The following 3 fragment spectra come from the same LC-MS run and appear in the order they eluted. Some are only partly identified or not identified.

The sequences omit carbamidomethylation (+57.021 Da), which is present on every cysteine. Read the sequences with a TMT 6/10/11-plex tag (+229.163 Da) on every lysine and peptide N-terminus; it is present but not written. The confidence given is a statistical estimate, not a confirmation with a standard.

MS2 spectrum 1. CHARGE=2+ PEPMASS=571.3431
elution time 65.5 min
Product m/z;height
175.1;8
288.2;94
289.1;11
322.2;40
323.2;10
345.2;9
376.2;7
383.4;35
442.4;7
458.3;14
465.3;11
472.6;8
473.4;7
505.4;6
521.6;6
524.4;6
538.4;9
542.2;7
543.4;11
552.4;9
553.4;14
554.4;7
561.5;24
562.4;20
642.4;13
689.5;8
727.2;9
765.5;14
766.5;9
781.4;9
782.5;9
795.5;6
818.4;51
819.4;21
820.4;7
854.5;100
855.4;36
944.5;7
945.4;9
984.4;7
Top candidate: EVIAPDLR
Estimated confidence: toss-up
Observed mass: 1140.672 Da
Matched peaks: y1 at 175.1; y2 at 288.2; y7-18^2 at 383.4; b2 at 458.3; a3 at 543.4; b3-18 at 553.4; b3-18 13C at 554.4; b4 at 642.4; y7-18 at 765.5; b6 at 854.5; b6 13C at 855.4

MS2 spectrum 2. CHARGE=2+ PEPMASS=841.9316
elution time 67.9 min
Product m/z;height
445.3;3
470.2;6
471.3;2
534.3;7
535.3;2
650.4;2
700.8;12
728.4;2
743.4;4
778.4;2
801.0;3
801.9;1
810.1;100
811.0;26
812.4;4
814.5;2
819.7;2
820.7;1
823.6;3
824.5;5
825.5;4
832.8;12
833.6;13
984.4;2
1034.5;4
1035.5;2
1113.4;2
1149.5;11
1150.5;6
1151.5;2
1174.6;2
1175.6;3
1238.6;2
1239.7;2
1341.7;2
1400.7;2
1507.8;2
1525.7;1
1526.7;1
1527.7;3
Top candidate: SQPTYVEDLM(ox)VR
Estimated confidence: long shot
Observed mass: 1681.849 Da
Matched peaks: b2 at 445.3; y4 at 534.3; y4 13C at 535.3; parent-18^2 at 832.8; b7 at 1034.5; b7 13C at 1035.5; b8 at 1149.5; b8 13C at 1150.5; y10 at 1238.6; y10 13C at 1239.7

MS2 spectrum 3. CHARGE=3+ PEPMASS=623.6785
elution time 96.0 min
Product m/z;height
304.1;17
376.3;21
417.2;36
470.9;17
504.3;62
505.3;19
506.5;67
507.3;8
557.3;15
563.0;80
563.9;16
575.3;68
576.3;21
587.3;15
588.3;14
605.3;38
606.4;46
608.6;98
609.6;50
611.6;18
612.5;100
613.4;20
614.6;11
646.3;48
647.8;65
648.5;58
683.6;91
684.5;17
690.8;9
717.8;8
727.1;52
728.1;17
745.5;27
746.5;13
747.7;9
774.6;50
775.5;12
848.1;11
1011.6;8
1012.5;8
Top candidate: unknown
Observed mass: 1868.014 Da

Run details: The specimen is from Synechococcus elongatus PCC 7942 = FACHB-805. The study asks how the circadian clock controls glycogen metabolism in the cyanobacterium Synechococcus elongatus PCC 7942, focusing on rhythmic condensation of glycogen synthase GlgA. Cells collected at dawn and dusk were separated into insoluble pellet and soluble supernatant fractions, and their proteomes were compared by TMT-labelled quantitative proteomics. Sample details: strain: PCC 7942; time: dawn; extract: soluble supernatant fraction. Enzyme used for proteolysis: trypsin. Instrument used: Orbitrap Fusion Lumos. Fragmentation used: CID. Fragment m/z values are accurate only to about 0.5.